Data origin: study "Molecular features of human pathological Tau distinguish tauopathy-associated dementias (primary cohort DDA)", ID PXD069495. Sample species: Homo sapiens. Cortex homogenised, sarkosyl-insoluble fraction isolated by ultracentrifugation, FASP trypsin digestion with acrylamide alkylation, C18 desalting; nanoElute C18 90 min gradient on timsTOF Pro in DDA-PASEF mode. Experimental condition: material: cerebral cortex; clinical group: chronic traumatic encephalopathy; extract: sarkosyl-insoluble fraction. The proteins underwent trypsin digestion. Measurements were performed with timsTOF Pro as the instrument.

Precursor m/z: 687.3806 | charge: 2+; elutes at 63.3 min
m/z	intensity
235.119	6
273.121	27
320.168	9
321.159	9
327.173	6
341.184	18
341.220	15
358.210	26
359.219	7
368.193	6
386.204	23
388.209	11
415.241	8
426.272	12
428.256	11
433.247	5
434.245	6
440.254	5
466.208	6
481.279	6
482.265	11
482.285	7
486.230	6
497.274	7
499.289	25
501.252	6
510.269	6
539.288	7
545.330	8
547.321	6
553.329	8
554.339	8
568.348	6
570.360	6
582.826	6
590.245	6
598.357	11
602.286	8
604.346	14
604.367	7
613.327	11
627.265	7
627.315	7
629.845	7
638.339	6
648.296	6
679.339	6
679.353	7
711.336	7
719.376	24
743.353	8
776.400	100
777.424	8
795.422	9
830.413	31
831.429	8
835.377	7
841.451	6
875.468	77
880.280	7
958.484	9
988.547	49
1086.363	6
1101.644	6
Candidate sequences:
1. SANILVGN(deam)GLIC(pam)K | 99%
Modifications: deamidation on N8 and propionamide on C12
Elemental formula: C59H104N16O19S
Calculated mass: 1372.7384 Da
Precursor error: +6.0 ppm
Bond coverage: 9 of 12
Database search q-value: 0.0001
From protein: Tyrosine-protein kinase Fyn (FYN, P06241)
Location: 393-405
Marked peaks:
235.119	6	n/a
273.121	27	b3
320.168	9	n/a
321.159	9	y2
327.173	6	n/a
341.184	18	n/a
341.220	15	int. NIL
358.210	26	a4
359.219	7	n/a
368.193	6	b4-H2O
386.204	23	b4
388.209	11	n/a
415.241	8	n/a
426.272	12	n/a
428.256	11	n/a
433.247	5	n/a
434.245	6	y3
440.254	5	n/a
466.208	6	n/a
481.279	6	b5-H2O
482.265	11	b5-NH3
482.285	7	n/a
486.230	6	n/a
497.274	7	n/a
499.289	25	b5
501.252	6	n/a
510.269	6	n/a
539.288	7	n/a
545.330	8	n/a
547.321	6	y4
553.329	8	n/a
554.339	8	n/a
568.348	6	n/a
570.360	6	a6
582.826	6	n/a
590.245	6	n/a
598.357	11	b6
602.286	8	n/a
604.346	14	y5
604.367	7	n/a
613.327	11	n/a
627.265	7	n/a
627.315	7	n/a
629.845	7	n/a
638.339	6	n/a
648.296	6	n/a
679.339	6	n/a
679.353	7	n/a
711.336	7	n/a
719.376	24	y6
743.353	8	n/a
776.400	100	y7
777.424	8	n/a
795.422	9	n/a
830.413	31	n/a
831.429	8	n/a
835.377	7	n/a
841.451	6	n/a
875.468	77	y8
880.280	7	n/a
958.484	9	n/a
988.547	49	y9
1086.363	6	n/a
1101.644	6	y10